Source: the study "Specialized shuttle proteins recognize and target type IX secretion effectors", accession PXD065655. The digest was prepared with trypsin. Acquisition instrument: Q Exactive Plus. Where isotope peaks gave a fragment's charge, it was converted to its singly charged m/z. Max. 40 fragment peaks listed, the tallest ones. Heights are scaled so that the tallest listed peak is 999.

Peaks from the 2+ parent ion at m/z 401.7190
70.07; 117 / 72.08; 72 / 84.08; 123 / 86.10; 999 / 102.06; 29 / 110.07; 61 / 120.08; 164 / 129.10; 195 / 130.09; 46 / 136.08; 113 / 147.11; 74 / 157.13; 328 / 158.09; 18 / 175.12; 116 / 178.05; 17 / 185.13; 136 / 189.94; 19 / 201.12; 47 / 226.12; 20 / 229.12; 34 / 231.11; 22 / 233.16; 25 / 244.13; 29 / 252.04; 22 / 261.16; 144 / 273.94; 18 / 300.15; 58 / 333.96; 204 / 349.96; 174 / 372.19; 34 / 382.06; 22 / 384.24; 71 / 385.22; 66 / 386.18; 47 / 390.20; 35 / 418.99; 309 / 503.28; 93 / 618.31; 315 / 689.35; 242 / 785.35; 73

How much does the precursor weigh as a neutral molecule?
801.423 Da = 2 × (m/z − 1.00728).

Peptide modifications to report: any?
Modifications to report: none.

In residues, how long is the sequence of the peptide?
It contains 7 residues.

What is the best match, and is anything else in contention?
LADLENK
Confidence in the match: 99%

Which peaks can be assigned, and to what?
[(84.08, "imm. K-NH3"), (86.10, "imm. L/I"), (102.06, "imm. E"), (129.10, "y1-H2O+"), (130.09, "y1-NH3+"), (147.11, "y1+"), (157.13, "a2+"), (185.13, "b2+"), (201.12, "internal DL-CO"), (229.12, "internal DL"), (244.13, "y2-NH3+"), (261.16, "y2+"), (300.15, "b3+"), (372.19, "y3-H2O+"), (390.20, "y3+"), (503.28, "y4+"), (618.31, "y5+"), (689.35, "y6+")]